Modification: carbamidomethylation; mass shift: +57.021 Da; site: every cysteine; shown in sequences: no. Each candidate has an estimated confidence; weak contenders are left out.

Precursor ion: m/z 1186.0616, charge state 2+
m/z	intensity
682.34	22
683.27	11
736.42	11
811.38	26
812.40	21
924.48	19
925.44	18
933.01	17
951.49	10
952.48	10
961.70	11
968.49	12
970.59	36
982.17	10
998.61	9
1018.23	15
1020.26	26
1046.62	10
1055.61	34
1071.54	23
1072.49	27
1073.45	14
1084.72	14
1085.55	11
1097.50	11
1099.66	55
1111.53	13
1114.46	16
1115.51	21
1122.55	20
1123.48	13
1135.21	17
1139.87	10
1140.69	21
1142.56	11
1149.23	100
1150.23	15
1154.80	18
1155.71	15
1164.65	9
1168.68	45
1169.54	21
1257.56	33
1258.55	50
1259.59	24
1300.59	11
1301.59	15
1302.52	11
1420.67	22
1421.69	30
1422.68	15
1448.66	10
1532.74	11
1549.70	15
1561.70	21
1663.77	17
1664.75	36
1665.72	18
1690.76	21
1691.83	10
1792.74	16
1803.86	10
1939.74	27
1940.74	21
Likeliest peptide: YVAVFQDQYGEFLELQHEVG
Confidence in the match: 90%
Bonds covered: 7 of 19
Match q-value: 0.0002
Specificity: one end was not made by the enzyme
Matched peaks: 682.34: y(6), 811.38: y(7), 924.48: y(8), 1071.54: y(9), 1257.56: y(11), 1420.67: y(12), 1663.77: y(14), 951.49: b(8), 1114.46: b(9), 1300.59: b(11), 1097.50: b(9)-17, 1532.74: a(13), 683.27: y(6) M+1

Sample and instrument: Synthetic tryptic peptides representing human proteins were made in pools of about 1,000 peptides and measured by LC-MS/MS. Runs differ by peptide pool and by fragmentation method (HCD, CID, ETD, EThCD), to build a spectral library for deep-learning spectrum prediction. Recorded for this sample: run type: standard; material: synthetic tryptic peptide pool. The spectra come from Orbitrap Fusion ETD, and fragmentation was by CID. Expect fragment mass errors of up to 0.5 m/z. Origin: chemical peptide synthesis.